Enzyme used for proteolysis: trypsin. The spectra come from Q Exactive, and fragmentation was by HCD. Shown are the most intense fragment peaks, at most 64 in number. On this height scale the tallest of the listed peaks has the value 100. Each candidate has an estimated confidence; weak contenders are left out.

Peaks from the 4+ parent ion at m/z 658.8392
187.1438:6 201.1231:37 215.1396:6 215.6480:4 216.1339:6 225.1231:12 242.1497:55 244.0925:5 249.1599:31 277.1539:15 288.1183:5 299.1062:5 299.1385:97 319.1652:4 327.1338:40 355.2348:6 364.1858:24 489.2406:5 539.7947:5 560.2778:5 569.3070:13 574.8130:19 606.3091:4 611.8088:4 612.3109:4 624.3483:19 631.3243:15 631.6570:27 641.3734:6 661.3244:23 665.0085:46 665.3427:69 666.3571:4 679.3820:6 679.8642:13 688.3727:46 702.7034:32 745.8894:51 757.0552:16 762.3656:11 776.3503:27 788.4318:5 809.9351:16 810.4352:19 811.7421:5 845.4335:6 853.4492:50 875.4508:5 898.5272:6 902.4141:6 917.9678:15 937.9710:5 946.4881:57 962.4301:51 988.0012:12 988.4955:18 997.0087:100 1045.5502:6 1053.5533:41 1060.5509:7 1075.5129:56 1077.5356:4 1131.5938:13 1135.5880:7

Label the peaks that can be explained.
int(IT-CO) 187.1438
b2+ 201.1231
int(IT) 215.1396
y3++ 215.6480
int(SK) 216.1339
int(DQ) 244.0925
int(IY-CO) 249.1599
int(IY) 277.1539
int(TGE) 288.1183
int(YY-CO) 299.1385
int(YY) 327.1338
b3+ 364.1858
y15+++ 569.3070
y10++ 574.8130
y16+++ 612.3109
y11++ 624.3483
y17+++ 631.3243
y17+++ M+1 631.6570
y5-NH3+ 641.3734
y18+++ 665.0085
y18+++ M+1 665.3427
y12-H2O++ 679.3820
y12-NH3++ 679.8642
y12++ 688.3727
y19+++ 702.7034
y13++ 745.8894
y20+++ 757.0552
y6-NH3+ 788.4318
y14++ 809.9351
y14++ M+1 810.4352
y15++ 853.4492
y16++ 917.9678
y17-NH3++ 937.9710
y17++ 946.4881
y18-H2O++ 988.0012
y18-NH3++ 988.4955
y18++ 997.0087
y19++ 1053.5533
y9-NH3+ 1060.5509
y10-NH3+ 1131.5938

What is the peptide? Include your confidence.
1. SIYYITGESKDQVANSAFVERVR	near certain, 99%

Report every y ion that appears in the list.
y3, y10, y11, y12, y13, y14, y15, y16, y17, y18, y19 and y20.

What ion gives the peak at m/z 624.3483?
m/z 624.3483: y11++, the last 11 residues (VANSAFVERVR), charge 2+.